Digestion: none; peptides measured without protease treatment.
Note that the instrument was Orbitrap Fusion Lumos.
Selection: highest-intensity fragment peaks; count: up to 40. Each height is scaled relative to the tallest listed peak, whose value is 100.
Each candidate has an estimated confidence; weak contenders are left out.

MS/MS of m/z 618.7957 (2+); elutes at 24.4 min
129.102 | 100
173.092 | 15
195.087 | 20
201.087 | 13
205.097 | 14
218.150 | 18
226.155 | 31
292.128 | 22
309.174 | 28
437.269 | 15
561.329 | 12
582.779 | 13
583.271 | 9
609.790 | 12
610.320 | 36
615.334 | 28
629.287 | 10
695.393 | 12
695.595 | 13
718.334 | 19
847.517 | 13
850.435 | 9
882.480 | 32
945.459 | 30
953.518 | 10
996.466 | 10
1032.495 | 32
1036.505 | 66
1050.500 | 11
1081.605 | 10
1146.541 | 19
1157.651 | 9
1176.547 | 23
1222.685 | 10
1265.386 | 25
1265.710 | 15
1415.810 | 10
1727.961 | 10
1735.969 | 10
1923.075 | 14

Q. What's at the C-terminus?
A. Tryptophan, symbol W.

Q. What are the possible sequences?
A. AEGENKTSKSW, probability 0.99

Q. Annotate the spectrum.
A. {"173.092": "a2", "201.087": "b2", "205.097": "y1", "292.128": "y2", "583.271": "y10++", "609.790": "precursor-H2O++", "629.287": "b6", "850.435": "y7", "945.459": "b9", "1032.495": "b10", "1036.505": "y9"}

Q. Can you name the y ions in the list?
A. y1, y2, y7, y9 and y10.

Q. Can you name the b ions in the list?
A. b2, b6, b9 and b10.

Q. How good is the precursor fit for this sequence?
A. The error is -1.1 ppm relative to the theoretical m/z of 618.7964.